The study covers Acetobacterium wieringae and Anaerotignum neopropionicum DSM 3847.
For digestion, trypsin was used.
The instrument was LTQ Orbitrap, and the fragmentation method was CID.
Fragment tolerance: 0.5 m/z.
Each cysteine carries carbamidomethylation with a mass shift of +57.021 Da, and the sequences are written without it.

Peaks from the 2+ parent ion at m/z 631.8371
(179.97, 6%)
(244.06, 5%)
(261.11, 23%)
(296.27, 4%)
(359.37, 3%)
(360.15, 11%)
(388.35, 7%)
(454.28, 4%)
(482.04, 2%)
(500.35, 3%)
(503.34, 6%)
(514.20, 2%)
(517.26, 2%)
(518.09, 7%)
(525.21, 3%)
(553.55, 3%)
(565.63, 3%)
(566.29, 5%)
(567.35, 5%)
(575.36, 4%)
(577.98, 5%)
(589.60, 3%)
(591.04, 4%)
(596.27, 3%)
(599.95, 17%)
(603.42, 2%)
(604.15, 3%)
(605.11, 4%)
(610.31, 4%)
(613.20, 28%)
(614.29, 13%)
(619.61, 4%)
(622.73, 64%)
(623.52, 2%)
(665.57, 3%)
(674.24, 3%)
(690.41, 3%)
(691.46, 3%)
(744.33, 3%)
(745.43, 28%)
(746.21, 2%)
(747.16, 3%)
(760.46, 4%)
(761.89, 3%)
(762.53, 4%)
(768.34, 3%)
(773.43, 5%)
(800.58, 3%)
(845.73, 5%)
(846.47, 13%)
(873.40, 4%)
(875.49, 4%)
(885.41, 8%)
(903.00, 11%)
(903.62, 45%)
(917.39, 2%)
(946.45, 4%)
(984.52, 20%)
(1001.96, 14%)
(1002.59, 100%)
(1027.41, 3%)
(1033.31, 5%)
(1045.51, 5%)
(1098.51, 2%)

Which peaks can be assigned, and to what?
1002.59 -> y(10); 622.73 -> precursor-H2O^2+; 903.62 -> y(9); 745.43 -> y(7); 613.20 -> b(6)-H2O; 261.11 -> b(2); 984.52 -> y(10)-H2O; 846.47 -> y(8); 360.15 -> b(3); 885.41 -> y(9)-H2O; 388.35 -> y(4); 503.34 -> y(5); 1045.51 -> b(10); 575.36 -> y(11)^2+; 875.49 -> b(8); 946.45 -> b(9); 760.46 -> b(7); 500.35 -> b(5)-H2O; 1098.51 -> b(11)-H2O

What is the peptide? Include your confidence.
LM(ox)VGTIEDAVAK
Confidence: very high
Competing matches: none in contention

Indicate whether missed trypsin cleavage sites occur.
None.

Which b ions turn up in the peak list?
b2, b3, b7, b8, b9 and b10.

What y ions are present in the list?
y4, y5, y7, y8, y9, y10 and y11.